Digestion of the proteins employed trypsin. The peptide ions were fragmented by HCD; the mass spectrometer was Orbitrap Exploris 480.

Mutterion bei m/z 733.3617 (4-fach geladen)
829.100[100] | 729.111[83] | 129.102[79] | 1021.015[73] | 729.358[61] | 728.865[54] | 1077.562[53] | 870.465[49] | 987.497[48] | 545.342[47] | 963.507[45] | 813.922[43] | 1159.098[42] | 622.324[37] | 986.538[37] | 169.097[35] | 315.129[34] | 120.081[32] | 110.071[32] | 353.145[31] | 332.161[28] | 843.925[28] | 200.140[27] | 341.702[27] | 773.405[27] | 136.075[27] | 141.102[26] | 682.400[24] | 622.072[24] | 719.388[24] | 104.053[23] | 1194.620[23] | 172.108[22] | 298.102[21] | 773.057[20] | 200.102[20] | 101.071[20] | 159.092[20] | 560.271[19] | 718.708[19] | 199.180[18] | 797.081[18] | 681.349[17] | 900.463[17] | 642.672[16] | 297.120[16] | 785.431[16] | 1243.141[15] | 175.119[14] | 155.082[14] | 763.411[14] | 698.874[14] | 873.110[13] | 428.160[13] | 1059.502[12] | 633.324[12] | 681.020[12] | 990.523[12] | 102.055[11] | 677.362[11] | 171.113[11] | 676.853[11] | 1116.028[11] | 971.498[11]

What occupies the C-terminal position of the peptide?
R = arginine.

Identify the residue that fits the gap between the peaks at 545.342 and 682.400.
The gap comes to 137.058. The residue that fits is histidine (H), residue mass 137.059.

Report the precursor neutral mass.
2929.418 Da; that is (m/z − 1.00728) times 4.

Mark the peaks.
175.119 -> y1 +R; 545.342 -> y5; 682.400 -> y6 +H; 341.702 -> y6^2; 698.874 -> y13^2; 763.411 -> y14^2 +E; 813.922 -> y15^2 +T; 870.465 -> y16^2 +L; 963.507 -> y17^2 +W; 642.672 -> y17^3; 1021.015 -> y18^2 +D; 681.020 -> y18^3; 1077.562 -> y19^2 +L; 718.708 -> y19^3; 1159.098 -> y20^2 +Y; 773.057 -> y20^3; 1194.620 -> y21^2 +A; 1243.141 -> y22^2 +P; 829.100 -> y22^3; 200.102 -> b2 +QA; 315.129 -> b3 +D; 297.120 -> b3-18; 298.102 -> b3-17; 428.160 -> b4-18; 1116.028 -> b20-18^2; 101.071 -> a1; 172.108 -> a2; 728.865 -> precursor-18^4; 729.111 -> precursor-17^4; 141.102 -> PA-28 internal; 169.097 -> PA internal; 171.113 -> GL internal; 332.161 -> PAY internal; 560.271 -> PAYLD internal; 102.055 -> immonium E; 104.053 -> immonium M; 110.071 -> immonium H; 136.075 -> immonium Y; 159.092 -> immonium W; 681.349 -> y18^3 isotope; 729.358 -> precursor-17^4 isotope

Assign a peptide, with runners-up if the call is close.
QADMPAYLDWLTEARECAALHGLTVR (99%)

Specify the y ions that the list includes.
y1, y5, y6, y13, y14, y15, y16, y17, y18, y19, y20, y21 and y22.

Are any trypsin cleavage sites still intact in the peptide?
1; cleavage was missed after R15.

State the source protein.
Histidinol-phosphatase (Amuc_1427, B2UKX6), residues 54 to 79.